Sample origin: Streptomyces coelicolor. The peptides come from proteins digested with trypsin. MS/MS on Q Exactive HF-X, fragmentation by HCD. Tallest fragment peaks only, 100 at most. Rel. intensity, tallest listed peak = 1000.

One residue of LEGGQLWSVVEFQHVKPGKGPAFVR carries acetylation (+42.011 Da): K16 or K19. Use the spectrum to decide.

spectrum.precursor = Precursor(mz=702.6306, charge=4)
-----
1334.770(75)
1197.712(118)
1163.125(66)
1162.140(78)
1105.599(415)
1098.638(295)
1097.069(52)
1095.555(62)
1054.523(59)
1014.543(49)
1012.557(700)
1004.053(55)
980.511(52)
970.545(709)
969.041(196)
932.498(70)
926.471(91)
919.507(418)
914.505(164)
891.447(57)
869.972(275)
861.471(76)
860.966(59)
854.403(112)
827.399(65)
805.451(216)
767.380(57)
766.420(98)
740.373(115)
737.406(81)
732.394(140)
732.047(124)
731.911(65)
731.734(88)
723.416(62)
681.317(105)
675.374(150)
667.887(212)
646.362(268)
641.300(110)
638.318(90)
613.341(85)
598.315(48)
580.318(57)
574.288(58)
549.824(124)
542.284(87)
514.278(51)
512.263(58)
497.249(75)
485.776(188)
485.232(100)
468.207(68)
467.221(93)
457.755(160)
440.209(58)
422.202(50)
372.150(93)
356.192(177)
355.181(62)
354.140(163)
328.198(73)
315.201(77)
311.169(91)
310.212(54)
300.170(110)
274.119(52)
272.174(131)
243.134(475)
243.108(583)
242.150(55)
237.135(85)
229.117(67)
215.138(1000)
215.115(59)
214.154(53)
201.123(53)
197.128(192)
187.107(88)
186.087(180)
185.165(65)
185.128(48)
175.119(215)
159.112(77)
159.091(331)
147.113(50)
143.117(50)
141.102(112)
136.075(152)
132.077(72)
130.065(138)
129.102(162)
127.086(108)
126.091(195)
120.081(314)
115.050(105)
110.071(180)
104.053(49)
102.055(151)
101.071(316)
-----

On the basis of y(9)^2 at 485.776 and y(9) at 970.545, the site that fits is K19, not K16. The site is K19, that is, LEGGQLWSVVEFQHVKPGK[Acetyl]GPAFVR.

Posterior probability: 99%
Peak identities: 101.071: immonium Q | 102.055: immonium E | 110.071: immonium H | 115.050: internal GG | 120.081: immonium F | 126.091: immonium K(ac)-17 | 143.117: immonium K(ac) | 159.091: immonium W | 159.112: internal SV-28 | 175.119: y(1) | 186.087: internal GQ | 187.107: internal SV | 201.123: internal VE-28 | 214.154: internal QL-28 | 215.138: a(2) | 229.117: internal VE | 237.135: internal HV | 242.150: internal QL | 243.108: internal GGQ | 243.134: b(2) | 272.174: internal LW-28 | 274.119: internal WS | 300.170: internal LW | 356.192: internal GGQL | 372.150: internal EGGQ | 467.221: b(5)-18 | 468.207: b(5)-17 | 485.232: b(5) | 485.776: y(9)^2 | 512.263: internal FQHV | 549.824: y(10)^2 | 580.318: y(15)^3 | 598.315: b(6) | 613.341: y(16)^3 | 646.362: y(6) | 667.887: y(12)^2 | 675.374: y(18)^3 | 731.911: y(13)^2 | 737.406: y(19)^3 | 805.451: y(14)^2 | 854.403: b(8)-17 | 860.966: y(15)-18^2 | 861.471: y(15)-18^2 M+1 | 869.972: y(15)^2 | 919.507: y(16)^2 | 969.041: y(17)^2 | 970.545: y(9) | 1012.557: y(18)^2 | 1098.638: y(10) | 1105.599: y(19)^2 | 1162.140: y(20)^2 | 1197.712: y(11) | 1334.770: y(12)